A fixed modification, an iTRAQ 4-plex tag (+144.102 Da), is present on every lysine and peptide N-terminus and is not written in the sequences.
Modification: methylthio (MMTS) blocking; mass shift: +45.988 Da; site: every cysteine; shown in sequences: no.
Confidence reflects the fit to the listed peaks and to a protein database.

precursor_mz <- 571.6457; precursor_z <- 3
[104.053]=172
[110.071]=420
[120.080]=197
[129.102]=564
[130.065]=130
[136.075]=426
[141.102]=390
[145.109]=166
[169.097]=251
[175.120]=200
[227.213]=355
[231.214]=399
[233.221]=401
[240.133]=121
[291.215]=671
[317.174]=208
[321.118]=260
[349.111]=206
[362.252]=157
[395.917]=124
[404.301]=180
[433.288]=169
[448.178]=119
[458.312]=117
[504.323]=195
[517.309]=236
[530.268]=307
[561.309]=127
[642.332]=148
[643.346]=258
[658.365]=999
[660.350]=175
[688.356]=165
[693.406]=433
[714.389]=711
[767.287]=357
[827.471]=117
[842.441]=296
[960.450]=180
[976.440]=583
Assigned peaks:
| m/z | ion |
|---|---|
| 291.215 | y1+ |
| 842.441 | b9-H2O+ |
| 120.080 | Imm-F |
| 504.323 | y4+ |
| 660.350 | b7+ |
| 104.053 | Imm-M |
| 433.288 | y3+ |
| 145.109 | whole tag |
| 362.252 | y2+ |
| 642.332 | b7-H2O+ |
Likeliest peptide: AGAGSATLSMAFAAAK
Probability: 90%
Competing matches: none
Mods: only the fixed ones | Calculated monoisotopic mass: 1711.9171 Da | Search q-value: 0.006 | Observed mass: 1711.915 Da | Order taken from the database: A1-T7, L8-F12

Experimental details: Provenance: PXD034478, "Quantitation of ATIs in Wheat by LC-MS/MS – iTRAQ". Organisms in this study: Triticum aestivum and Triticum turgidum subsp. durum. Recorded for this sample: material: wholemeal flour (grain); extract: total extractable protein (50% 1-propanol, Tris-HCl, DTT), tryptic peptides; itraq mix: control cultivar (114, 116) and ATI-silenced line (115, 117). Cleaved with trypsin. Run on Q Exactive HF.